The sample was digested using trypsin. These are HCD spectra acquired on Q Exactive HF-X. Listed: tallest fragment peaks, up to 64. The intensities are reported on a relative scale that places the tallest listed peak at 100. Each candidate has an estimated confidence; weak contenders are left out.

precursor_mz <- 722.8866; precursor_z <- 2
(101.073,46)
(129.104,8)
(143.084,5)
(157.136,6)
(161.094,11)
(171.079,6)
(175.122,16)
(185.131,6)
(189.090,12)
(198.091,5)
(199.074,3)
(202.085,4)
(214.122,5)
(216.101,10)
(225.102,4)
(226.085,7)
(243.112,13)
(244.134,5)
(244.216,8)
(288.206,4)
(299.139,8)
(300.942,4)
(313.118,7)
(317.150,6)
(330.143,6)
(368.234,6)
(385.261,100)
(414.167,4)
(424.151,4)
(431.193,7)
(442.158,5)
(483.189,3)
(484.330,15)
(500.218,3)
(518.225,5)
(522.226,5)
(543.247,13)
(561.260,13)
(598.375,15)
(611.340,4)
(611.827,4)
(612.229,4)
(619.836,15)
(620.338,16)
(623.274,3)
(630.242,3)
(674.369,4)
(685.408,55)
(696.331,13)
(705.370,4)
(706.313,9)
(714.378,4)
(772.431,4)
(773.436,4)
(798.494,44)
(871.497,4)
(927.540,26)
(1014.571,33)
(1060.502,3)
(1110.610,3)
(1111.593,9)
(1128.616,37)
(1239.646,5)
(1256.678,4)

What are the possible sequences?
1) TSQNSELSNVPLR: 99%

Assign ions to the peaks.
175.122 y1, 288.206 y2, 385.261 y3, 484.330 y4, 598.375 y5, 685.408 y6, 798.494 y7, 927.540 y8, 1014.571 y9, 1128.616 y10, 1256.678 y11, 189.090 b2, 317.150 b3, 431.193 b4, 518.225 b5, 1060.502 b10, 368.234 y3-NH3, 1110.610 y10-H2O, 1111.593 y10-NH3, 1239.646 y11-NH3, 619.836 y11-H2O^2, 171.079 b2-H2O, 299.139 b3-H2O, 414.167 b4-NH3, 500.218 b5-H2O, 630.242 b6-NH3, 161.094 a2, 198.091 int(SQ-H2O), 202.085 int(NS), 214.122 int(NV), 216.101 int(SQ), 243.112 int(QN), 330.143 int(SQN), 101.073 Imm-Q, 620.338 y11-H2O^2 M+1